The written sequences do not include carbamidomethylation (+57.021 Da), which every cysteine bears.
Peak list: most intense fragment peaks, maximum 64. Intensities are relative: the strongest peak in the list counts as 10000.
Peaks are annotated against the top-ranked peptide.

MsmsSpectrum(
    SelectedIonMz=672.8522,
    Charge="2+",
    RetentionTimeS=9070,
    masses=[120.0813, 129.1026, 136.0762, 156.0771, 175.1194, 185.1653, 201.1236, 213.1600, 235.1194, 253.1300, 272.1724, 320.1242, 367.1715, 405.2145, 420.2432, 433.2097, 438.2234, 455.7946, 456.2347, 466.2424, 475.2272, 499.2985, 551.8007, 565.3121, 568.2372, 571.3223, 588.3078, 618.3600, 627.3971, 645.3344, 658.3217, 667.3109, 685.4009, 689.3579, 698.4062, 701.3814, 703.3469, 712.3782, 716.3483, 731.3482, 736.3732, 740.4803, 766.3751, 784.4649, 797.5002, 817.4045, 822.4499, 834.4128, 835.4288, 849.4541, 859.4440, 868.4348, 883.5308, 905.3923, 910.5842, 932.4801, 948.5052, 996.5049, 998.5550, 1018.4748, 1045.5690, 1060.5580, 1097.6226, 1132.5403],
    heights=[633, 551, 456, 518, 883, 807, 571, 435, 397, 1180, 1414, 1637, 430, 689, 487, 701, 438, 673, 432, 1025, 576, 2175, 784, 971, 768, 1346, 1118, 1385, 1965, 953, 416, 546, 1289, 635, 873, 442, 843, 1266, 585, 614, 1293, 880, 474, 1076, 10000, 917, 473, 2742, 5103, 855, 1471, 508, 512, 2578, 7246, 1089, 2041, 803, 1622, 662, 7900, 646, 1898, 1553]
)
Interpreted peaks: immonium F at 120.0813, y1 at 156.0771, a2 at 185.1653, b2 at 213.1600, y2-H2O at 235.1194, y2 at 253.1300, y3 at 367.1715, y4 at 466.2424, y5 at 565.3121, y6 at 712.3782, y7 at 859.4440, y10 at 1132.5403
Interpretation: VLSGEFFVVNPH
How sure: probable, 90%
Mods: none; Elemental formula: C64H93N15O17; Precursor mass error: +1.8 ppm; Cleavages seen: 8 of 11; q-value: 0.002; Taxon: Toxoplasma gondii; Cleavage: one end was not made by the enzyme

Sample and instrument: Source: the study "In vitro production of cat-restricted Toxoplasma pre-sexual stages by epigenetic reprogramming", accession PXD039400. Organisms in this study: Homo sapiens and Toxoplasma gondii RH. Conditions of this sample: strain: RH AP2XII-1 mAID / AP2XI-2 mAID; material: infected human foreskin fibroblast cells; genotype: AP2XII-1 and AP2XI-2 conditional double knockdown (auxin-inducible degron); treatment: indole-3-acetic acid (AP2 depletion); time: 48 h; medium: DMEM with 10% fetal bovine serum. Proteins were subjected to digestion with trypsin. Acquired on Q Exactive HF.